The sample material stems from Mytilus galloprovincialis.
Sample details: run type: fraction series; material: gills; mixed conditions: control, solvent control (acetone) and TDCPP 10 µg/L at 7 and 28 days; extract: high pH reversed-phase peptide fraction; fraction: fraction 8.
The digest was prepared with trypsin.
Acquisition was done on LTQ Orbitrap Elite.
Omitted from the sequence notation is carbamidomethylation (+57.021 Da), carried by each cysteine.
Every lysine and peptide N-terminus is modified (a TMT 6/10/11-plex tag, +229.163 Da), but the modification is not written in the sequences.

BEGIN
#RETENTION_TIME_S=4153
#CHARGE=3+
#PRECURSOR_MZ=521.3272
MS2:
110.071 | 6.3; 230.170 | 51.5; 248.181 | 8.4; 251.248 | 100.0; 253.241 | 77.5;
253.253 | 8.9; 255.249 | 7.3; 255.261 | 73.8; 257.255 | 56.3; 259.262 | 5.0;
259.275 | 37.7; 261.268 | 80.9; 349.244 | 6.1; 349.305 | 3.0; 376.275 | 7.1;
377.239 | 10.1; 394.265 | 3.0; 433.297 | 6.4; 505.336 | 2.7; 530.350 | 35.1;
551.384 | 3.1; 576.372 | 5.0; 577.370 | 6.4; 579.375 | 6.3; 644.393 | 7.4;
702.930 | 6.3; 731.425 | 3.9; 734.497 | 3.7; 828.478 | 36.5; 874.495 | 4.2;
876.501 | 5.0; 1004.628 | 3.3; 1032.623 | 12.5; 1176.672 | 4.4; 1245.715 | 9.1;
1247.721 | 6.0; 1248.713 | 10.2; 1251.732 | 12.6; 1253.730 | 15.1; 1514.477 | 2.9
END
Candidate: FKPSNPGK
Match probability: 99%
Lower-ranked matches: none
Modified residues: only the fixed ones | Theoretical neutral mass: 1560.9596 Da | Precursor error: +0.1 ppm | Share of listed intensity explained: 24% | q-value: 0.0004 | Measured neutral mass: 1560.960 Da
Fragment annotation:
- 376.28: y1 +K
- 433.30: y2 +G
- 530.35: y3 +P
- 644.39: y4 +N
- 731.43: y5 +S
- 828.48: y6 +P
- 377.24: b1 +F
- 734.50: b2 +K
- 1032.62: b5 +PSN
- 349.24: a1
- 1004.63: a5
- 230.17: whole tag